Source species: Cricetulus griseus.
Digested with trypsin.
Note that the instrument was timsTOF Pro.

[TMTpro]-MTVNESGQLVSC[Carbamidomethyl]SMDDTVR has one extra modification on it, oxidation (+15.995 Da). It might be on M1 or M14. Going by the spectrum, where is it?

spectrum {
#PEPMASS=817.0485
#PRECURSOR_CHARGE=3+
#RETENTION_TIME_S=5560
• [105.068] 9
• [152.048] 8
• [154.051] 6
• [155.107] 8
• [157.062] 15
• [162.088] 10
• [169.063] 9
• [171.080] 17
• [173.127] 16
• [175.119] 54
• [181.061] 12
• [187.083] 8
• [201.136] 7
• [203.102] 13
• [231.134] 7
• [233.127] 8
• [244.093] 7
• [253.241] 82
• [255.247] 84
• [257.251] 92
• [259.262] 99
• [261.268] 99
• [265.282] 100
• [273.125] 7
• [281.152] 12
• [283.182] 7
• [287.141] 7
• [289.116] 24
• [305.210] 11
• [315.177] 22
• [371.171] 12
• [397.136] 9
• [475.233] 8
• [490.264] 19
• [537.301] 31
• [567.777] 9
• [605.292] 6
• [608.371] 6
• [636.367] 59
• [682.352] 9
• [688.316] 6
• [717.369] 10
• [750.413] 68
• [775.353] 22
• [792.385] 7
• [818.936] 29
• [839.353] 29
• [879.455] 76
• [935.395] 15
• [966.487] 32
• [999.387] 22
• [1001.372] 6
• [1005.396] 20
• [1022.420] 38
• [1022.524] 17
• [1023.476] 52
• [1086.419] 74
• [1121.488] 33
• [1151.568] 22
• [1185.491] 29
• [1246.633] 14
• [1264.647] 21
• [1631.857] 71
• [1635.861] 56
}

Localized to M14: [TMTpro]-MTVNESGQLVSC[Carbamidomethyl]SM[Oxidation]DDTVR. Evidence: b4 at 750.413, b5 at 879.455 and y9 at 1086.419. Fits M14. Does not fit M1.

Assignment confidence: firm
Assigned peaks:
- 175.119: y1
- 490.264: y4
- 537.301: b2
- 605.292: y5
- 608.371: a3
- 636.367: b3
- 750.413: b4
- 775.353: y7-CH4SO
- 839.353: y7
- 879.455: b5
- 966.487: b6
- 999.387: y8
- 1022.420: y9-CH4SO
- 1086.419: y9
- 1121.488: y10-CH4SO
- 1151.568: b8
- 1185.491: y10
- 1246.633: b9-H2O
- 1264.647: b9